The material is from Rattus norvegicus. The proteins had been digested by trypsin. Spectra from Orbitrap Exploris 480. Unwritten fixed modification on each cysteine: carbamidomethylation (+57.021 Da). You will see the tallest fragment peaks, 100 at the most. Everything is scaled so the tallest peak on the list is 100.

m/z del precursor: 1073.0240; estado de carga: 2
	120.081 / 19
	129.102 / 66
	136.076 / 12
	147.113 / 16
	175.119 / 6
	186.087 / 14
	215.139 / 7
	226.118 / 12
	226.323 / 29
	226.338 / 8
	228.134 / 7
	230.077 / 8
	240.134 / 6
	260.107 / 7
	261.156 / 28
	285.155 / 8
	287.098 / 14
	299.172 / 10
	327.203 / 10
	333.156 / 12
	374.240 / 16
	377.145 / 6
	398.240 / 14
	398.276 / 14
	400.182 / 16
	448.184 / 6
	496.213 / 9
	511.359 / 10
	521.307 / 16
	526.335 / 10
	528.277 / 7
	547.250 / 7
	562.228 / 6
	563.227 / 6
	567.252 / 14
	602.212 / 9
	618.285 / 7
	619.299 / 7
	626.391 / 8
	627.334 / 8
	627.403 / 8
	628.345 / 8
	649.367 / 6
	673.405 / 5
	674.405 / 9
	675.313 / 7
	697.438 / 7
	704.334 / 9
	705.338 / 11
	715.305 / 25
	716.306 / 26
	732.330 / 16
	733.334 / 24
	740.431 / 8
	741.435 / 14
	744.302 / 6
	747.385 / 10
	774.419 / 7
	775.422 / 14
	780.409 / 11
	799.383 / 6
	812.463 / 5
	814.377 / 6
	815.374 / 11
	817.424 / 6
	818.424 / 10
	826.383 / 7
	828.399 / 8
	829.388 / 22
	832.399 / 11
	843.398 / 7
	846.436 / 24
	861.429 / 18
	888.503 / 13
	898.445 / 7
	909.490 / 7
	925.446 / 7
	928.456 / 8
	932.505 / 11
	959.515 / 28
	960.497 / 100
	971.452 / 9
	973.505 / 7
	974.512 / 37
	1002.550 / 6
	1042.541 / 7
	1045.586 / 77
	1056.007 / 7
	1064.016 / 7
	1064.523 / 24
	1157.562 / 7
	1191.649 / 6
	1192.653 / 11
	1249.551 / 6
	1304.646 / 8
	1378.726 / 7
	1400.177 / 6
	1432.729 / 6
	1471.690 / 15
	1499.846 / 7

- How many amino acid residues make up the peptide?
  18 residues.

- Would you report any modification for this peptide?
  No, none to report.

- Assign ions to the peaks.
  - 120.081: immonium F
- 129.102: y1-H2O
- 136.076: immonium Y
- 147.113: y1
- 186.087: b2
- 261.156: y2
- 285.155: b3
- 374.240: y3
- 496.213: b5-NH3
- 521.307: y4
- 567.252: b6-NH3
- 649.367: y5
- 780.409: y6
- 971.452: b9-NH3
- 1042.541: y8
- 1064.016: prec-H2O²⁺
- 1157.562: y9
- 1249.551: b11-NH3
- 1304.646: y10
- 1432.729: y11

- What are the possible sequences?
  QGVNNAEKFDYVMQFLNK (99%)

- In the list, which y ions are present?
  y1, y2, y3, y4, y5, y6, y8, y9, y10 and y11.

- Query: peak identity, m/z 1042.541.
  It is y8 at m/z 1042.541: the last 8 residues (YVMQFLNK), charge 1+.